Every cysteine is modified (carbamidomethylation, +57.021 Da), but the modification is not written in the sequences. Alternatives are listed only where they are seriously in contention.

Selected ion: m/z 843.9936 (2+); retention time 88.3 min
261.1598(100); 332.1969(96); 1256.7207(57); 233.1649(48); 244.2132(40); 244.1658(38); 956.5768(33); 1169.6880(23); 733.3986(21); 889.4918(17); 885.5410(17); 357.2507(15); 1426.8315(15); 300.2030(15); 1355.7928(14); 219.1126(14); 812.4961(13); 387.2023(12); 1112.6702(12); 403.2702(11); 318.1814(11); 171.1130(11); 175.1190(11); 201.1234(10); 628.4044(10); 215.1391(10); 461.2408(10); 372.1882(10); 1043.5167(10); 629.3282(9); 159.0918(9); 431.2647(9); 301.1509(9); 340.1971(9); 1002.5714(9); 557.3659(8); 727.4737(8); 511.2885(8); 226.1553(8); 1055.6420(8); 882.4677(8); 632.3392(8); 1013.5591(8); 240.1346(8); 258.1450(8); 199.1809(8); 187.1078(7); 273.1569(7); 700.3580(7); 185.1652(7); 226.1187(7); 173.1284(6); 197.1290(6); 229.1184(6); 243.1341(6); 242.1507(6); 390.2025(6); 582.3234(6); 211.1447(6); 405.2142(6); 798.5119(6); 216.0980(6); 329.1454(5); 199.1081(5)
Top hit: IFAVSGGVASAVASLLPK
Confidence in the match: firm, 99%
Mods: none
Precursor mass error: +0.6 ppm
Bond coverage: 14 of 17
Order not shown by the fragments: I1-F2, S14-L15, P17-K18
Fragment assignments: internal-AV at 171.1130; internal-SL-CO at 173.1284; internal-VS at 187.1078; internal-SL at 201.1234; internal-LP at 211.1447; internal-FA at 219.1126; y2-H2O at 226.1553; a2 at 233.1649; internal-AVS-H2O at 240.1346; internal-AVA at 242.1507; y2 at 244.1658; internal-AVS at 258.1450; b2 at 261.1598; internal-VSGG at 301.1509; internal-FAV at 318.1814; b3 at 332.1969; y3 at 357.2507; a4 at 403.2702; internal-FAVS at 405.2142; b4 at 431.2647; y5 at 557.3659; y6 at 628.4044; b7 at 632.3392; y7 at 727.4737; y8 at 798.5119; y9 at 885.5410; y10 at 956.5768; y11 at 1055.6420; y12 at 1112.6702; y13 at 1169.6880; y14 at 1256.7207; y15 at 1355.7928; y16 at 1426.8315

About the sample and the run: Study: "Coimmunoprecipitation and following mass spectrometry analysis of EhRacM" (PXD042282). The origin of the sample is Entamoeba histolytica HM-1:IMSS. Sample conditions: strain: HM-1:IMSS; material: trophozoites; genotype: empty vector (pEhEx-HA mock); treatment: DSP crosslinking; medium: BIS medium; extract: anti-HA co-immunoprecipitation eluate. The protease used was trypsin. Instrument used: Orbitrap Fusion Lumos.